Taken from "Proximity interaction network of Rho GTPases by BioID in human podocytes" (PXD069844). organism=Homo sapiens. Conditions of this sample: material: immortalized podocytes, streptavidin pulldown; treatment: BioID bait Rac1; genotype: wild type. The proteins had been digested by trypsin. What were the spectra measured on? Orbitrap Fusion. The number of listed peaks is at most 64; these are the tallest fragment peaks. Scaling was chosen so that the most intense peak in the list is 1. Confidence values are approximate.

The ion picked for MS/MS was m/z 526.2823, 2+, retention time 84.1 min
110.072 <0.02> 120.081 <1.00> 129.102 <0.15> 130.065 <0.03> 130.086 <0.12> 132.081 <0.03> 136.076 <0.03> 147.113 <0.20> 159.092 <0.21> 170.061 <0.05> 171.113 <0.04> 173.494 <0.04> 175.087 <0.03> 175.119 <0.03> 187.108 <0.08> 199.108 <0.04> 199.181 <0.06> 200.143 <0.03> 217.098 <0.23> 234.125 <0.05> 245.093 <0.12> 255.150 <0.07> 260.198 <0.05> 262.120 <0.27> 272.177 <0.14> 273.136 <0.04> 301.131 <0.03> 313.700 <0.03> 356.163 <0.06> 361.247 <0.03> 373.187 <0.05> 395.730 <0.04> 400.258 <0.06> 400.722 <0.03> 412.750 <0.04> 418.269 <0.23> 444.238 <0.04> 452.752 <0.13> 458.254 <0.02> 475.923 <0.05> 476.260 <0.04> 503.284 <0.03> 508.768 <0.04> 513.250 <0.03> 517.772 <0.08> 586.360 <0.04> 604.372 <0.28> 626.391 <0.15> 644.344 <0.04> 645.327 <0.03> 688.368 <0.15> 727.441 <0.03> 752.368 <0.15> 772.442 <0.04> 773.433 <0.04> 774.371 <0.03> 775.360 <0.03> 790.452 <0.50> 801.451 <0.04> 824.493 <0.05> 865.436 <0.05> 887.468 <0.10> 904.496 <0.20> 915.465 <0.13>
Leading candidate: FNWK(cm)GTIK
Match probability: 0.75
Identified fragments: 120.081 -> immonium F, 129.102 -> y(1)-H2O, 130.086 -> y(1)-NH3, 147.113 -> y(1), 159.092 -> immonium W, 234.125 -> a(2), 245.093 -> b(2)-NH3, 260.198 -> y(2), 262.120 -> b(2), 273.136 -> int NW-CO, 301.131 -> int NW, 361.247 -> y(3), 373.187 -> int WK(cm), 395.730 -> y(6)++, 400.258 -> y(4)-H2O, 418.269 -> y(4), 444.238 -> y(7)-NH3++, 452.752 -> y(7)++, 517.772 -> precursor-NH3++, 586.360 -> y(5)-H2O, 604.372 -> y(5), 772.442 -> y(6)-H2O, 790.452 -> y(6), 887.468 -> y(7)-NH3, 904.496 -> y(7)